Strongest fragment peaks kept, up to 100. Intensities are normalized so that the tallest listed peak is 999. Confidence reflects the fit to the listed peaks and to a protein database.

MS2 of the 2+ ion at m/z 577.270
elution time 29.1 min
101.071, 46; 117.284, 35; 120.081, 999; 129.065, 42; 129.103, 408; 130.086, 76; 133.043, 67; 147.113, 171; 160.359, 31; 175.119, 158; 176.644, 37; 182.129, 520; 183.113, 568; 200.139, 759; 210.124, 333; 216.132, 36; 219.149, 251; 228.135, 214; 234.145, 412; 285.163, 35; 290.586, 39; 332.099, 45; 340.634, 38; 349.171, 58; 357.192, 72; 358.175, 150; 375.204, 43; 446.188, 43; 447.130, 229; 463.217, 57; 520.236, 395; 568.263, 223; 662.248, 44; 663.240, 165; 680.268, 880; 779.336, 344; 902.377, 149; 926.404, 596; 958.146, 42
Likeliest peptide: QVFVC(+57.02)GNDSK - 99%
Formula: C48H76N14O17S
Calculated monoisotopic mass: 1152.5234 Da
Protein match: Metalloreductase STEAP4 (STEAP4, Q687X5)
Protein's organism: Homo sapiens
Order taken from the database: Q1-V2
Fragment ions: 101.07 [a1]; 120.08 [immonium F]; 129.10 [y1-H2O]; 130.09 [y1-NH3]; 133.04 [immonium C(cam)]; 147.11 [y1]; 200.14 [a2]; 210.12 [b2-H2O]; 216.13 [y2-H2O]; 228.14 [b2]; 234.15 [y2]; 340.63 [y6 2+]; 349.17 [y3]; 357.19 [b3-H2O]; 358.18 [b3-NH3]; 375.20 [b3]; 446.19 [y4-NH3]; 447.13 [internal C(+57.02)GND]; 463.22 [y4]; 520.24 [y5]; 568.26 [prec-H2O 2+]; 663.24 [y6-NH3]; 680.27 [y6]; 779.34 [y7]; 902.38 [b8-H2O]; 926.40 [y8]

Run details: This one is from Homo sapiens. Sample conditions: run type: fraction series; material: kidney cortex biopsy, pooled; fraction: gel slice 14. Proteins were proteolysed with trypsin. For these measurements the instrument was Q Exactive HF.